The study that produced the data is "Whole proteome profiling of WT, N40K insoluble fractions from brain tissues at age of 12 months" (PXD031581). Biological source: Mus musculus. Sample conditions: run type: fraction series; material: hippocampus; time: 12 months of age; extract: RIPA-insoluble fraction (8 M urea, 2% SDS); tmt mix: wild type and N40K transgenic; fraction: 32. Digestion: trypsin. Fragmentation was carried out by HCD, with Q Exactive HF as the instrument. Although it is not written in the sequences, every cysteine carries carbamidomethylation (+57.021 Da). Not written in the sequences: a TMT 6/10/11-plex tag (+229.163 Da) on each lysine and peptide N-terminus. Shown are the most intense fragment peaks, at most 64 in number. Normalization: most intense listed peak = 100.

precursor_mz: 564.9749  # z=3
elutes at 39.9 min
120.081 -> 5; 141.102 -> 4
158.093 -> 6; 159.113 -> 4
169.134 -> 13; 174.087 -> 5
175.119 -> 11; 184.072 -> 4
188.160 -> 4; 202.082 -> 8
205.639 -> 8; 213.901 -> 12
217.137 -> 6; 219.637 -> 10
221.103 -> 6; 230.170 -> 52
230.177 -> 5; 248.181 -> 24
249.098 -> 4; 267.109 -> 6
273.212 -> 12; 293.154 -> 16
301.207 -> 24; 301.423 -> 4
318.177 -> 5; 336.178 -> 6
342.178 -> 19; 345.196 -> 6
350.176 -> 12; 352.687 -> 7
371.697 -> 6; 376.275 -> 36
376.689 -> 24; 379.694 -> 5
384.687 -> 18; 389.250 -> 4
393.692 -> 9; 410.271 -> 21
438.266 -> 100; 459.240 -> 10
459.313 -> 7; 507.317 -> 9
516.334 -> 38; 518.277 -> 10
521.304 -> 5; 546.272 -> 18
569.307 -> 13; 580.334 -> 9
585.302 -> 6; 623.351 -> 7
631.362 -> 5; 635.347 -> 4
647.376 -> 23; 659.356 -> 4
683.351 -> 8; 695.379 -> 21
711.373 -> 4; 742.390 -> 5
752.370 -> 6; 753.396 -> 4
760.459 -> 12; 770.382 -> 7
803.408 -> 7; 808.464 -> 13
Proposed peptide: AHMNSVLM[Oxidation]GMK
Conf.: 0.50
Alternative assignments: AHMNSVLMGM[Oxidation]K, probability 0.25; AHM[Oxidation]NSVLMGMK, probability 0.25
Organism: Mus musculus
Neutral mass: 1691.903 Da
Fragment matches (first sequence): 376.275 (y1) | 507.317 (y2) | 711.373 (y4) | 301.207 (b1) | 438.266 (b2) | 219.637 (b2^2+) | 569.307 (b3) | 683.351 (b4) | 342.178 (b4^2+) | 770.382 (b5) | 647.376 (y4-64) | 760.459 (y5-64) | 752.370 (b5-18) | 376.689 (b5-18^2+) | 273.212 (a1) | 410.271 (a2) | 742.390 (a5) | 230.170 (intact tag)